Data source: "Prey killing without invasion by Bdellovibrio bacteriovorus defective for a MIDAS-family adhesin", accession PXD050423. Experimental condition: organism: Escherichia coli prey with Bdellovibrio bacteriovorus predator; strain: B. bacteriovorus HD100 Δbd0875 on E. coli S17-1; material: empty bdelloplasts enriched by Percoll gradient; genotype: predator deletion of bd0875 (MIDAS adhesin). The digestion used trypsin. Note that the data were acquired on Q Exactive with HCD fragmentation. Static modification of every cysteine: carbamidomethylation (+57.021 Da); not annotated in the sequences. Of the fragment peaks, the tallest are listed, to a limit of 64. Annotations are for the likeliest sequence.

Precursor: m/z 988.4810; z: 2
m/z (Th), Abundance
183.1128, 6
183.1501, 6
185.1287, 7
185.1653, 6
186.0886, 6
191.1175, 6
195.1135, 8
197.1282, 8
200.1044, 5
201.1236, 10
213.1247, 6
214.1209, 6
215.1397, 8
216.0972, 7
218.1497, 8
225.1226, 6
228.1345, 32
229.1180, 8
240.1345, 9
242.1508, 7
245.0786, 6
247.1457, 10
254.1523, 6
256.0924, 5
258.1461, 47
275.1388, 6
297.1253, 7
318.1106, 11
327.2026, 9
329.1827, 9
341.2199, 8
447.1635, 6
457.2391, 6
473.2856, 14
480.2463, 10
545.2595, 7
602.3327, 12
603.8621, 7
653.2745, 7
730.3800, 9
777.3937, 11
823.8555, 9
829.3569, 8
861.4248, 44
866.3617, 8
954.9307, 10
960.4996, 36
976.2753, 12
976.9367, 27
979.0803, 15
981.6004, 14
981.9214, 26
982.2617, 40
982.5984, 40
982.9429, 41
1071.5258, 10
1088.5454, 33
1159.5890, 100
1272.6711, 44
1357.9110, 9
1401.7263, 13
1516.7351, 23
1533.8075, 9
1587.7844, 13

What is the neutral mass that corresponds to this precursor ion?
Using (m/z − 1.00728) × 2, the mass is 1974.947 Da.

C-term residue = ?
R, arginine.

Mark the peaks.
473.2856: y4
602.3327: y5
730.3800: y6
861.4248: y7
960.4996: y8
1088.5454: y9
1159.5890: y10
1272.6711: y11
1401.7263: y12
1516.7351: y13
1587.7844: y14
258.1461: b3
1071.5258: y9-NH3
240.1345: b3-H2O
185.1287: internal IA
200.1044: internal AQ
228.1345: internal QV
245.0786: internal DE
318.1106: internal MAD

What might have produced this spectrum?
TGVMADEIAQVMQENLAR
Match confidence: almost certain
Alternatives: none

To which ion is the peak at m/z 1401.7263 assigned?
m/z 1401.7263 is y12: the last 12 residues (EIAQVMQENLAR), charge 1+.